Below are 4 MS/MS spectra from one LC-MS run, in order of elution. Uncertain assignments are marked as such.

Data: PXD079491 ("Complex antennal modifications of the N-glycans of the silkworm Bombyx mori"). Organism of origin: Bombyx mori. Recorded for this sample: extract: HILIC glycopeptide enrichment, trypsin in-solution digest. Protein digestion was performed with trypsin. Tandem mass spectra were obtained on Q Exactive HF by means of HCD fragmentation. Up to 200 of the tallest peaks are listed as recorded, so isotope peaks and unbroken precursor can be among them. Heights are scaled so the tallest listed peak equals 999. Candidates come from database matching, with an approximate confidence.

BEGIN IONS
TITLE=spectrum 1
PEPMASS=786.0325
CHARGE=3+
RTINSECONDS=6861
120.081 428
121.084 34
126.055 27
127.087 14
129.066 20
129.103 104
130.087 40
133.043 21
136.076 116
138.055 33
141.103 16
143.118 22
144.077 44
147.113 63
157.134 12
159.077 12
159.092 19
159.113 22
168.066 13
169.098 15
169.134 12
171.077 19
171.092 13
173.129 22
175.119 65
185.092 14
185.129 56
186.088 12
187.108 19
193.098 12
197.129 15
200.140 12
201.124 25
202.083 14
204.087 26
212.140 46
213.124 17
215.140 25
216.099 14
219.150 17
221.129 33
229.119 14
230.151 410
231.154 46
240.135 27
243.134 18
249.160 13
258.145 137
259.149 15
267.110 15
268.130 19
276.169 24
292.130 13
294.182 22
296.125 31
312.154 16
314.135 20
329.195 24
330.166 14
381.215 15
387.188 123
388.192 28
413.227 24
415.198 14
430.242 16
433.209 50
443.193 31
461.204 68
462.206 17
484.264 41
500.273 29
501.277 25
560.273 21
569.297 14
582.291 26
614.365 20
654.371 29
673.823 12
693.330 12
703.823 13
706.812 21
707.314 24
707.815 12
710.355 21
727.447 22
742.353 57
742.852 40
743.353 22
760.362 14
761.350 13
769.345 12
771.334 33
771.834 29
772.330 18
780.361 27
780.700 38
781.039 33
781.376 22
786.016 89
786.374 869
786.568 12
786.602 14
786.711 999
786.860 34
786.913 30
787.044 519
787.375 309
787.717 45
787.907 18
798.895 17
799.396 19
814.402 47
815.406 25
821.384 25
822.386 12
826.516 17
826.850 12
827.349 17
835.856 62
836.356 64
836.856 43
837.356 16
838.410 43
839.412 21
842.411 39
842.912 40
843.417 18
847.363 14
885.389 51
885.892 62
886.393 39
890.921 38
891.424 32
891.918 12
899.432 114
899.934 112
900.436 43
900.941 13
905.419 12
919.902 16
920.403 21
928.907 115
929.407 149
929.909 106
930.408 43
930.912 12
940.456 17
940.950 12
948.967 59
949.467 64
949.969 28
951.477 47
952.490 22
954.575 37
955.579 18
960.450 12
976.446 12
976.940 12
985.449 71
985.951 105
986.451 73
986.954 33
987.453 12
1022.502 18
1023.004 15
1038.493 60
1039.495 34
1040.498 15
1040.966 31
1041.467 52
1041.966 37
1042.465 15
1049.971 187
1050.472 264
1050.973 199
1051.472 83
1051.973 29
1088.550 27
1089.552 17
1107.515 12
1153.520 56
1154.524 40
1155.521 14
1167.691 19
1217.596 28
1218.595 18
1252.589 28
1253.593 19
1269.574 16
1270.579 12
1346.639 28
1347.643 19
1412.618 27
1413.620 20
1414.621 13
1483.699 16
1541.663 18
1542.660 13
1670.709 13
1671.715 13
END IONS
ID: (cam)-SIELSVEEC(cam)VDSHC(cam)GIAHTR
Probability correct: 0.60
Alternatives: none found
Assignments:
ion	m/z
y1	175.119
y2	276.169
y3	413.227
y4	484.264
y6	654.371
y7	814.402
y9	1038.493
y10	1153.520
y11	1252.589
y12	1412.618
y12++	706.812
y13	1541.663
y13++	771.334
y14	1670.709
y14++	835.856
y15++	885.389
y16++	928.907
y17++	985.449
y18++	1049.971
b2	258.145
b3	387.188
b4	500.273
b18++	1040.966
y14-NH3++	827.349
y16-H2O++	919.902
y17-H2O++	976.446
y18-NH3++	1041.467
b2-H2O	240.135
b5-H2O	569.297
a2	230.151
int(ELS-H2O)	312.154
int(ELS)	330.166
imm C(cam)	133.043
a2 isotope	231.154
b2 isotope	259.149
b3 isotope	388.192
y12++ isotope	707.314
y12++ 2nd isotope	707.815
y13++ isotope	771.834
y13++ 2nd isotope	772.330
y7 isotope	815.406
y14++ isotope	836.356
y14++ 2nd isotope	836.856
y14++ 3rd isotope	837.356
y15++ isotope	885.892
y15++ 2nd isotope	886.393
y16-H2O++ isotope	920.403
y16++ isotope	929.407
y16++ 2nd isotope	929.909
y16++ 3rd isotope	930.408
y17-H2O++ isotope	976.940
y17++ isotope	985.951
y17++ 2nd isotope	986.451
y17++ 3rd isotope	986.954
y9 isotope	1039.495
y9 2nd isotope	1040.498
y18-NH3++ isotope	1041.966
y18-NH3++ 2nd isotope	1042.465
y18++ isotope	1050.472
y18++ 2nd isotope	1050.973
y18++ 3rd isotope	1051.472
y10 isotope	1154.524
y10 2nd isotope	1155.521
y11 isotope	1253.593
y12 isotope	1413.620
y12 2nd isotope	1414.621
y13 isotope	1542.660
y14 isotope	1671.715

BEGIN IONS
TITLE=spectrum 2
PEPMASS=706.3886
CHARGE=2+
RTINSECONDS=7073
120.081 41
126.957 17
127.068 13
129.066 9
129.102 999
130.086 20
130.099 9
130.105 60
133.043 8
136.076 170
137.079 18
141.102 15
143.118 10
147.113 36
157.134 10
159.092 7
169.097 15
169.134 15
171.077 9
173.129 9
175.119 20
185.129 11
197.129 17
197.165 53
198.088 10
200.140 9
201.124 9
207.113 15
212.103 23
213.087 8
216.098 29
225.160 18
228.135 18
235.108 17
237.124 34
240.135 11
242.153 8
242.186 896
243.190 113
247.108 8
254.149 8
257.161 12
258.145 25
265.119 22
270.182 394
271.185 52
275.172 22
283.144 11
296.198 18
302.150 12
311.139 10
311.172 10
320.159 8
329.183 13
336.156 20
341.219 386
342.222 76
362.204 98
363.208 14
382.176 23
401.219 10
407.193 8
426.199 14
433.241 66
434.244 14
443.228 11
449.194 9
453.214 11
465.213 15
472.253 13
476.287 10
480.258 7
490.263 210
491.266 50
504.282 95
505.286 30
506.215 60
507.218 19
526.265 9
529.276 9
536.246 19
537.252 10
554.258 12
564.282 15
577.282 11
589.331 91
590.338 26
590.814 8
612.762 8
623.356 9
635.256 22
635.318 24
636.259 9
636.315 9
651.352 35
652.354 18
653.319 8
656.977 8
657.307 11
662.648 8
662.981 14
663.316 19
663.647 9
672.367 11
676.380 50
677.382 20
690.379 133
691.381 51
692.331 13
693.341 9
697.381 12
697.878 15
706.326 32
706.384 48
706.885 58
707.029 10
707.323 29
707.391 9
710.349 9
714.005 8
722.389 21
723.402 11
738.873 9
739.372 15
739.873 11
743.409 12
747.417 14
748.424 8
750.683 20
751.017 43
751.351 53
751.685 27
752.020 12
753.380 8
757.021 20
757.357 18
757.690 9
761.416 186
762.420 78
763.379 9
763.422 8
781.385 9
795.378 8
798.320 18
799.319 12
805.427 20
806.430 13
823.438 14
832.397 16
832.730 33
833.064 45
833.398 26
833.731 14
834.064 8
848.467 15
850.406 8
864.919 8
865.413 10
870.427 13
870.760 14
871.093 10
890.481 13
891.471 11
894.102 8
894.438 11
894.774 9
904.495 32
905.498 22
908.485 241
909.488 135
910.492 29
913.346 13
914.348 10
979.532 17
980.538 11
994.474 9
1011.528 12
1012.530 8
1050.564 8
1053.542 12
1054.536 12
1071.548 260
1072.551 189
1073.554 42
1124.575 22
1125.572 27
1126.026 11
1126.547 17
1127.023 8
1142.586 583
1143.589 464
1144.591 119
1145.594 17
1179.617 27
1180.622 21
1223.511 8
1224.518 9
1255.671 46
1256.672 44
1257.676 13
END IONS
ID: (cam)-VIAYFATVGASQK
Probability correct: 0.85
Alternatives: none found
Formula: C65H102N16O19
Assignments:
ion	m/z
y1	147.113
y2	275.172
y3	362.204
y4	433.241
y5	490.263
y6	589.331
y7	690.379
y8	761.416
y9	908.485
y10	1071.548
y11	1142.586
y12	1255.671
b2	270.182
b3	341.219
b4	504.282
b5	651.352
b6	722.389
b7	823.438
b9	979.532
b10	1050.564
y1-NH3	130.086
y2-H2O	257.161
y2-NH3	258.145
y5-H2O	472.253
y7-H2O	672.367
y8-H2O	743.409
y9-H2O	890.481
y10-H2O	1053.542
y11-H2O	1124.575
b7-H2O	805.427
b8-H2O	904.495
a1	129.102
a2	242.186
a4	476.287
a5	623.356
precursor-H2O++	697.381
precursor++	706.384
int(GA)	129.066
int(IA-CO)	157.134
int(TV-CO)	173.129
int(IA)	185.129
int(SQ-H2O)	198.088
int(TV)	201.124
int(AY-CO)	207.113
int(SQ)	216.098
int(VGA)	228.135
int(AY)	235.108
int(YF-CO)	283.144
int(FAT-H2O)	302.150
int(YF)	311.139
int(FAT)	320.159
int(ATVG)	329.183
int(AYF)	382.176
int(AYFA)	453.214
imm F	120.081
imm Y	136.076
a1 isotope	130.105
imm Y isotope	137.079
a2 isotope	243.190
b2 isotope	271.185
b3 isotope	342.222
y3 isotope	363.208
y4 isotope	434.244
y5 isotope	491.266
b4 isotope	505.286
y6 isotope	590.338
b5 isotope	652.354
y7 isotope	691.381
precursor-H2O++ isotope	697.878
precursor++ isotope	706.885
precursor++ 2nd isotope	707.391
y8 isotope	762.420
y8 2nd isotope	763.422
b7-H2O isotope	806.430
b8-H2O isotope	905.498
y9 isotope	909.488
y9 2nd isotope	910.492
b9 isotope	980.538
y10-H2O isotope	1054.536
y10 isotope	1072.551
y10 2nd isotope	1073.554
y11-H2O isotope	1125.572
y11 isotope	1143.589
y11 2nd isotope	1144.591
y11 3rd isotope	1145.594
y12 isotope	1256.672
y12 2nd isotope	1257.676

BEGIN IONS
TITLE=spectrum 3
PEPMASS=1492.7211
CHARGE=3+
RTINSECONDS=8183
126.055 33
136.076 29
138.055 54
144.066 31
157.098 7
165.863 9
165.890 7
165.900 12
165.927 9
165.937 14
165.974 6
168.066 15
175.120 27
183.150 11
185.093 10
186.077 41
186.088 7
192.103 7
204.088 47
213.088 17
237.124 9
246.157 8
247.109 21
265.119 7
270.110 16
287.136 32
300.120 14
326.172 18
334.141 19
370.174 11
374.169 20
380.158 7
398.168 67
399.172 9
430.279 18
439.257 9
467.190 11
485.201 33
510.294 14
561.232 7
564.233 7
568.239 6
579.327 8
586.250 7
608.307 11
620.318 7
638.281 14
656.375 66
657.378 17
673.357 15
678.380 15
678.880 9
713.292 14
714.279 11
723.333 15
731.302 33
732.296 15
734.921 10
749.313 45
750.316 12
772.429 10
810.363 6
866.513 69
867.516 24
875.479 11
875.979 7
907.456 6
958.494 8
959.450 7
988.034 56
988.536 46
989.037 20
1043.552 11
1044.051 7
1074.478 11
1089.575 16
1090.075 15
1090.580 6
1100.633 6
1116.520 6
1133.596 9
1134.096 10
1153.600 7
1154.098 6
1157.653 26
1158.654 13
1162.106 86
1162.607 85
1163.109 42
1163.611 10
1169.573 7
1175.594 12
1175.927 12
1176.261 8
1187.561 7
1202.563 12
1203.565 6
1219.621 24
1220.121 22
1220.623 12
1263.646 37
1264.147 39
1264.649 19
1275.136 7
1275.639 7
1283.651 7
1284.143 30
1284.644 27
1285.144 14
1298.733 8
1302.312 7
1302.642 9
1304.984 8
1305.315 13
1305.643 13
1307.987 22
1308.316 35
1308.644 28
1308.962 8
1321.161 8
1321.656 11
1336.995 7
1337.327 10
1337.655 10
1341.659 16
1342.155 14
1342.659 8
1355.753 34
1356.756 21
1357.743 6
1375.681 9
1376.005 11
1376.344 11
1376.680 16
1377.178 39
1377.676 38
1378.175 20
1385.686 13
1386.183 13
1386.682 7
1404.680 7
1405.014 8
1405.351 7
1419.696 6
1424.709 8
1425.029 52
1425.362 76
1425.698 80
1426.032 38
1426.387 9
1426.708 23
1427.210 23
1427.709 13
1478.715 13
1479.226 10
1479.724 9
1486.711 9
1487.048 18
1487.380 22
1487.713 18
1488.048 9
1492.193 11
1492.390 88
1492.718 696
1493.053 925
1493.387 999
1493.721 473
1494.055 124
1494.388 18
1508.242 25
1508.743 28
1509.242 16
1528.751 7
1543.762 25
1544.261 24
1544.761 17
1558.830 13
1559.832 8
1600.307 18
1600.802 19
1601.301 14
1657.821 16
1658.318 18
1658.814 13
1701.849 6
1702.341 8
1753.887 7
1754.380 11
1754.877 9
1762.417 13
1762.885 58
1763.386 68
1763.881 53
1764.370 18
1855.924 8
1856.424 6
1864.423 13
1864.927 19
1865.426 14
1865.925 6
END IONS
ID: no confident match

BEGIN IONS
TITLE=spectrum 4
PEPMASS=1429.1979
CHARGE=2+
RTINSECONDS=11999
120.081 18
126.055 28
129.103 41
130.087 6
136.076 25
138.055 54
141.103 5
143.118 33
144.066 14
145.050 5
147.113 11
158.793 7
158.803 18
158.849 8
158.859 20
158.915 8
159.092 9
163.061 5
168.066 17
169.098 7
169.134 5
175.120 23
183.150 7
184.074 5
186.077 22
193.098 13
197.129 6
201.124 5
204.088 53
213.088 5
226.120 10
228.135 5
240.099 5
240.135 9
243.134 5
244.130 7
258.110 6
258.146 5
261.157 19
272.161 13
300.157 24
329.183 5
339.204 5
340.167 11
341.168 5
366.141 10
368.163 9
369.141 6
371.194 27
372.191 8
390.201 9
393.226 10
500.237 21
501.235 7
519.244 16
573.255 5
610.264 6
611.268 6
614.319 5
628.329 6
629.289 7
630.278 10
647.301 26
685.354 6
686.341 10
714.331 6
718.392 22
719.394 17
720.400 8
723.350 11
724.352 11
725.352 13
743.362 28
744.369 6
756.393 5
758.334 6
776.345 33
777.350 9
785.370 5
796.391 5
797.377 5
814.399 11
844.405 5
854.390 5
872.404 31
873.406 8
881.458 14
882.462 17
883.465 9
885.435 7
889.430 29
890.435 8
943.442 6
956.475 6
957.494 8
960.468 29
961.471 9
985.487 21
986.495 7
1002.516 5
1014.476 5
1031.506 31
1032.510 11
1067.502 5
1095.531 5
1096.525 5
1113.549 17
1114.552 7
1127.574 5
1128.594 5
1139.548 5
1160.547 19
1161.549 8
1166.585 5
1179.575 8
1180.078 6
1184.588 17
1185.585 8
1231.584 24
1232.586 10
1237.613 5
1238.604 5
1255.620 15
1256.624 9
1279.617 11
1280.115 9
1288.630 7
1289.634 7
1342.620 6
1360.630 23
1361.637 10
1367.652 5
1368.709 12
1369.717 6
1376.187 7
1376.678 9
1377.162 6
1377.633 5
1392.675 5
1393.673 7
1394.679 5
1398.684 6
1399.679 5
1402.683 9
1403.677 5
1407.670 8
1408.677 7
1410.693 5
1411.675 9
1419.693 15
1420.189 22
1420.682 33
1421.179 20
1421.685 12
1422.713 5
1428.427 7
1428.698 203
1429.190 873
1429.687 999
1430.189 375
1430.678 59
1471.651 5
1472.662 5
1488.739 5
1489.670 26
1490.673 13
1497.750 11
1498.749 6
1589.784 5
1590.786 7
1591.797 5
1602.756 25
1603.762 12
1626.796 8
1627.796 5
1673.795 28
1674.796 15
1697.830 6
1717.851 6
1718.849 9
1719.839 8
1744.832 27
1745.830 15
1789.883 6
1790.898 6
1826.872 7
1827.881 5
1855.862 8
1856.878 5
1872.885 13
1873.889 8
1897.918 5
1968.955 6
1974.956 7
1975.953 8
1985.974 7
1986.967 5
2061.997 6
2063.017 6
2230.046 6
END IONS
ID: (cam)-LEAEKDELQAALEEAEAALEQEENK
Probability correct: 0.75
Alternatives: none found
Assignments:
ion	m/z
y1	147.113
y2	261.157
y3	390.201
y4	519.244
y5	647.301
y6	776.345
y7	889.430
y8	960.468
y9	1031.506
y10	1160.547
y11	1231.584
y12	1360.630
y13	1489.670
y14	1602.756
y15	1673.795
y16	1744.832
y17	1872.885
y18	1985.974
y20	2230.046
y21++	1179.575
y23++	1279.617
b2	300.157
b3	371.194
b4	500.237
b5	628.329
b6	743.362
b7	872.404
b8	985.487
b9	1113.549
b10	1184.588
b11	1255.620
b12	1368.709
b13	1497.750
b14	1626.796
b15	1697.830
b16	1826.872
b17	1897.918
b18	1968.955
y1-H2O	129.103
y1-NH3	130.087
y2-NH3	244.130
y3-H2O	372.191
y4-H2O	501.235
y5-H2O	629.289
y5-NH3	630.278
y6-H2O	758.334
y8-NH3	943.442
y9-NH3	1014.476
y12-H2O	1342.620
y13-H2O	1471.651
y17-NH3	1855.862
b6-H2O	725.352
b7-H2O	854.390
b9-H2O	1095.531
b9-NH3	1096.525
b10-H2O	1166.585
b11-H2O	1237.613
a1	143.118
a2	272.161
a7	844.405
a8	957.494
precursor++	1429.190
int(EQ-H2O)	240.099
int(EK-H2O)	240.135
int(EL)	243.134
int(EQ)	258.110
int(EK)	258.146
int(AEK)	329.183
b6 isotope	744.369
y6 isotope	777.350
b7 isotope	873.406
y7 isotope	890.435
y8 isotope	961.471
b8 isotope	986.495
y9 isotope	1032.510
b9 isotope	1114.552
y10 isotope	1161.549
y21++ isotope	1180.078
b10 isotope	1185.585
y11 isotope	1232.586
b11 isotope	1256.624
y23++ isotope	1280.115
y12 isotope	1361.637
b12 isotope	1369.717
precursor++ isotope	1429.687
precursor++ 2nd isotope	1430.189
y13-H2O isotope	1472.662
y13 isotope	1490.673
b13 isotope	1498.749
y14 isotope	1603.762
b14 isotope	1627.796
y15 isotope	1674.796
y16 isotope	1745.830
b16 isotope	1827.881
y17-NH3 isotope	1856.878
y17 isotope	1873.889
y18 isotope	1986.967